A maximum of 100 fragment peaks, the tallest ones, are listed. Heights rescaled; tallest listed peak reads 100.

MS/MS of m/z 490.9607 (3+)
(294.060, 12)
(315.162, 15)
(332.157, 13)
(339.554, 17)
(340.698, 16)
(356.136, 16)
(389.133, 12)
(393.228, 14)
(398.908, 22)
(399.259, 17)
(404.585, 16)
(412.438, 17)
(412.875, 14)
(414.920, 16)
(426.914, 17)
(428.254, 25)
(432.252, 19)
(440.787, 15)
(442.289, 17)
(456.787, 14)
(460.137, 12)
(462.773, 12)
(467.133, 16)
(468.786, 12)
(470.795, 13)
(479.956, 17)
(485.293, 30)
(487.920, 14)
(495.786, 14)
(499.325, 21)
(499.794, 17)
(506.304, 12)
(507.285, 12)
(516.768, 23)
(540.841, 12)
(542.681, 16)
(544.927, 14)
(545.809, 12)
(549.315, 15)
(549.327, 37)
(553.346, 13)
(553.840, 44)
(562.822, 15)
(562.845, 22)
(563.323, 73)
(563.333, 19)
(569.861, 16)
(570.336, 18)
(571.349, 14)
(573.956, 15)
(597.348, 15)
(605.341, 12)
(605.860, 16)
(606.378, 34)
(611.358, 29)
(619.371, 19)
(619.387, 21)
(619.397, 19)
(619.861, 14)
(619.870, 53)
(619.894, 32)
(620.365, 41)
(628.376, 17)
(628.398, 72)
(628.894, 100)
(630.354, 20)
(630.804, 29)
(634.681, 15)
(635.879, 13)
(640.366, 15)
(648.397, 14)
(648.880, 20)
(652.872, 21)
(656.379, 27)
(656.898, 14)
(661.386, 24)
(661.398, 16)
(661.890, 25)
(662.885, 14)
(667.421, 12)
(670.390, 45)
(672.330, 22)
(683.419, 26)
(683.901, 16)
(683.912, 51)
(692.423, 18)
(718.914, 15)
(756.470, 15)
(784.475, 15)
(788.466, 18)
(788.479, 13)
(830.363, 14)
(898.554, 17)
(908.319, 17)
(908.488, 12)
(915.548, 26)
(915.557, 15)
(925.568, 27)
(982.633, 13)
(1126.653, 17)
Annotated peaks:
y8+: 915.56
y11++: 628.40
y12++: 692.42
b3+: 315.16
b10++: 563.32
b11++: 619.86
b12++: 670.39
y9-NH3++: 506.30
y10-H2O++: 569.86
y10-NH3++: 570.34
y11-H2O++: 619.39
y11-NH3++: 619.87
y12-H2O++: 683.42
y12-NH3++: 683.91
b11-NH3++: 611.36
b12-H2O++: 661.39
precursor-NH3+++: 485.29
y11++ iso1: 628.89
b12-H2O++ iso1: 661.89
Leading candidate: SQVQLKGRDLLTL [confident]
Mods: none; Molecular formula: C64H115N19O20; Calculated mass: 1469.8566 Da; Share of listed intensity explained: 31%; From protein: Ornithine transcarbamylase, mitochondrial (Otc, P11725); Residues: 33-45; Protein's organism: Mus musculus; Precursor neutral mass: 1469.860 Da

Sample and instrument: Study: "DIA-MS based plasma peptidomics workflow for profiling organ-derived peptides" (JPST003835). In terms of species, the sample is from Mus musculus. Conditions of this sample: material: liver; extract: endogenous peptide extract. Data were acquired on peptides that had not been treated with a protease. MS instrument: timsTOF HT.